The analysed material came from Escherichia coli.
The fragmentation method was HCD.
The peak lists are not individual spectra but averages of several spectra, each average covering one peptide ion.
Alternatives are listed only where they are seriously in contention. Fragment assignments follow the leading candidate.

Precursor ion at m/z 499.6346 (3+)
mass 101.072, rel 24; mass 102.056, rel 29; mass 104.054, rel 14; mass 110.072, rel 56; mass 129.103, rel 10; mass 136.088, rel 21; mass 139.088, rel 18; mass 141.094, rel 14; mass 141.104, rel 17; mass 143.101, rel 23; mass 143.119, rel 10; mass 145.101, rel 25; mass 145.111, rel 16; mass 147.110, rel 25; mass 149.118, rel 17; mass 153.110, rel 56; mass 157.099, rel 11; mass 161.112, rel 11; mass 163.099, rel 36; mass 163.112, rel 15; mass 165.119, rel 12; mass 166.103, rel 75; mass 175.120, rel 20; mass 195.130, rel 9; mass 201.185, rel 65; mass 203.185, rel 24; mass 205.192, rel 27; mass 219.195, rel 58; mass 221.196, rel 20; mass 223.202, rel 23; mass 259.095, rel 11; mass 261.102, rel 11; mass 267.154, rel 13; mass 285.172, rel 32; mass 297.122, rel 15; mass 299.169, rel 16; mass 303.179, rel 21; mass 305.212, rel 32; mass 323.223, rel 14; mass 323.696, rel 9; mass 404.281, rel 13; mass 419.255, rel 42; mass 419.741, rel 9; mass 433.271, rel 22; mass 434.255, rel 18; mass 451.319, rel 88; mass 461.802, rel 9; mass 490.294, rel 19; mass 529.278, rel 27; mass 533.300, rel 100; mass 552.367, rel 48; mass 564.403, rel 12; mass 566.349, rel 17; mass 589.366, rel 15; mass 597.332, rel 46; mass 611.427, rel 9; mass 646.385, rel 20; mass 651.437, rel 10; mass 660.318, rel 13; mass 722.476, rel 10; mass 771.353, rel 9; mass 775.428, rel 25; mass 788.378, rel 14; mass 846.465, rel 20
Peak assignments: y1 at 451.319, y2 at 552.367, y3 at 651.437, y4 at 722.476, b1 at 419.255, b2 at 533.300, b3 at 646.385, b4 at 775.428, b5 at 846.465, E immonium at 102.056, tag ion at 305.212
First choice: [iTRAQ8plex]-NNIEAVTK[iTRAQ8plex]
How sure: near certain
Could also be: n/a
Modifications: an iTRAQ 8-plex tag on the N-terminus and an iTRAQ 8-plex tag on K8 | Molecular formula: C51[13C]14H113N17[15N]2O20 | Calculated monoisotopic mass: 1495.8820 Da | Protein: Oxygen-insensitive NADPH nitroreductase (nfsA, P17117) | Residues: 134-141